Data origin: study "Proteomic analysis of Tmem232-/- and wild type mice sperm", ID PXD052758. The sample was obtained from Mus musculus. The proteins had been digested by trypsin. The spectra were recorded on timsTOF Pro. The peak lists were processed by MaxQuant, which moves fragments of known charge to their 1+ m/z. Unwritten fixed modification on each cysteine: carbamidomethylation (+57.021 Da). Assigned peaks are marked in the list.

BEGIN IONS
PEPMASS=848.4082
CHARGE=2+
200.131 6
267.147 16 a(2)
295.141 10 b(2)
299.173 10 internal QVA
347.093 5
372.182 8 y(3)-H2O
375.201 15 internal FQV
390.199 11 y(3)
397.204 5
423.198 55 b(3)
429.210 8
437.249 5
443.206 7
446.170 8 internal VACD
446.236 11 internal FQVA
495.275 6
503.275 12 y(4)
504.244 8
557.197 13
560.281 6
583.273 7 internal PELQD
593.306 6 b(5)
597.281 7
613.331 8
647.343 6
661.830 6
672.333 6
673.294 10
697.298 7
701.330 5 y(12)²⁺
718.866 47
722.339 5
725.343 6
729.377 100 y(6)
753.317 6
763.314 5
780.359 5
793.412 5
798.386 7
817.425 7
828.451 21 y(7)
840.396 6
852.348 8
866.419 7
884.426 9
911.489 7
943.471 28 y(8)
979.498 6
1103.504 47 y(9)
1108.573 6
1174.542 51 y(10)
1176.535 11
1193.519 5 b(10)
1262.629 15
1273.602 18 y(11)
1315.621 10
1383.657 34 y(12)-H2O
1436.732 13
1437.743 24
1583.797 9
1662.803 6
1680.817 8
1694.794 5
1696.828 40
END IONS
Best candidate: FFQVACDVPELQDK - 99%
Formula: C76H114N18O24S; Calculated monoisotopic mass: 1694.7974 Da; Mass error: +2.6 ppm; Explained intensity: 54%; Bond coverage: 9 of 13; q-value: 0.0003; Source protein: Ras GTPase-activating-like protein IQGAP1 (Iqgap1, Q9JKF1); Protein's organism: Mus musculus; Neutral mass: 1694.802 Da